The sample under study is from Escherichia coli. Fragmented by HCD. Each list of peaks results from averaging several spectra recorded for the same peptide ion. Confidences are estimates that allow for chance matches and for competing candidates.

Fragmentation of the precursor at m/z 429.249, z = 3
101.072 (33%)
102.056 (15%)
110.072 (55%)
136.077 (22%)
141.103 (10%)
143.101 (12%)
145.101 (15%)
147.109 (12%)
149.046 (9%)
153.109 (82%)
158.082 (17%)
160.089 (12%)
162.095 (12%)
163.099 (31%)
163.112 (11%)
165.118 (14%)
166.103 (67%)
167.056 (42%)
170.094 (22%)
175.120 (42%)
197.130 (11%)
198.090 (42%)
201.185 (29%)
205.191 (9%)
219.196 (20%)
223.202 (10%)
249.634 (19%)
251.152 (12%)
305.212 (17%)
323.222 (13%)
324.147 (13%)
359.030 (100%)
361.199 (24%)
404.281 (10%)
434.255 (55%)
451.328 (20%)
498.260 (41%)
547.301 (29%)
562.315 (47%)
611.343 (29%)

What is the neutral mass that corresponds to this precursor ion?
Applying (m/z − 1.00728) × 3 yields 1284.725 Da.

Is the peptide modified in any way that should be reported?
Yes, the peptide bears an iTRAQ 8-plex tag on the N-terminus.

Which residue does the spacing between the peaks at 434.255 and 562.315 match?
A gap of 128.060 fits glutamine (Q), residue mass 128.059.

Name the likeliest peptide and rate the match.
* [+304.2054]-EQIIHWR: 0.99

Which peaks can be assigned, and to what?
101.07 is immonium Q, 102.06 is immonium E, 110.07 is immonium H, 175.12 is y1, 249.63 is y3(2+), 305.21 is whole tag, 361.20 is y2, 434.26 is b1, 498.26 is y3, 547.30 is b6-H2O(2+), 562.32 is b2, 611.34 is y4

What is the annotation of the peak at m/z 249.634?
m/z 249.634 is labelled y3(2+), which refers to the last 3 residues (HWR), charge 2+.

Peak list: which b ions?
b1 and b2.